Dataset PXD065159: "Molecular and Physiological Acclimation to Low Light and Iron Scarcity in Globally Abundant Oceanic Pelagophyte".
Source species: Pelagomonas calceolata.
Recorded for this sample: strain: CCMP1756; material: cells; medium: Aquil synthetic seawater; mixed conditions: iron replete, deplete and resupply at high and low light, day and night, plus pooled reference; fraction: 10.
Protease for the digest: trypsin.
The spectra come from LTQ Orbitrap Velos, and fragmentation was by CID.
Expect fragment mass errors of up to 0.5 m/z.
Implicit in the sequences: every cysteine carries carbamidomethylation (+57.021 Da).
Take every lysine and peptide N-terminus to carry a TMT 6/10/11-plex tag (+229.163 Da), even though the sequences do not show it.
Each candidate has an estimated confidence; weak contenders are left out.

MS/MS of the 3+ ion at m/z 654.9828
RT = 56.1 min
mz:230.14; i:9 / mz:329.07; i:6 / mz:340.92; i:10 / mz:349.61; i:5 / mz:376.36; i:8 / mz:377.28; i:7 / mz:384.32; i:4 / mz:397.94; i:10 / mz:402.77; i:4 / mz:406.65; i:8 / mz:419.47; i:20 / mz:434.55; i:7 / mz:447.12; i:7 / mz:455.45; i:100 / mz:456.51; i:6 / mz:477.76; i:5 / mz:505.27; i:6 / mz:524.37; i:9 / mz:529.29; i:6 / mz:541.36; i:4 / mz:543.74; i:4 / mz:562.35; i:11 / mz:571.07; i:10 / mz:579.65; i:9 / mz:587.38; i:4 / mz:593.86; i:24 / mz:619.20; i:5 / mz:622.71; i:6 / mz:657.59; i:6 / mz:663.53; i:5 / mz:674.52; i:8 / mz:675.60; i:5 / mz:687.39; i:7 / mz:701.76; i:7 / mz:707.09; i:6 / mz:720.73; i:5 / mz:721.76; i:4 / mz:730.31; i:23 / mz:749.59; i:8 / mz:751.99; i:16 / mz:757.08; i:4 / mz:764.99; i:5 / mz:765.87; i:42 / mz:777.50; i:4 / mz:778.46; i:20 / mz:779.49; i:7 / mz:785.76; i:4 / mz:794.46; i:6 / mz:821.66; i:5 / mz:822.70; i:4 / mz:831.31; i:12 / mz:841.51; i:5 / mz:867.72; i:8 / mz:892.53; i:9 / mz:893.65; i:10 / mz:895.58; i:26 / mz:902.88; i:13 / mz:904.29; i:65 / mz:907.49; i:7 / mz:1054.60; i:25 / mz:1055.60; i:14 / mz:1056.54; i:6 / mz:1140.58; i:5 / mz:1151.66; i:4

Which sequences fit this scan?
FFRNDFEESGAMQR [very high, 99%]

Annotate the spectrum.
b5(2+)	455.45
y9	1054.60
b10(2+)	730.31
y7	778.46
y9 M+1	1055.60
b12(2+)	831.31
y5	562.35
b3(2+)	340.92
b4(2+)	397.94
b5-NH3	892.53
b2	524.37
y8	907.49
y7 M+1	779.49
b4	794.46
y4	505.27
b3-NH3	663.53
b4-NH3	777.50

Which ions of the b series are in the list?
b2, b3, b4, b5, b10 and b12.

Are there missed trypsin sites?
The missed-cleavage count is 1, with no cut after R3.

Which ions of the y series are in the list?
y4, y5, y7, y8 and y9.

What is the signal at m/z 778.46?
The peak at m/z 778.46 comes from y7, that is, the last 7 residues (ESGAMQR), charge 1+.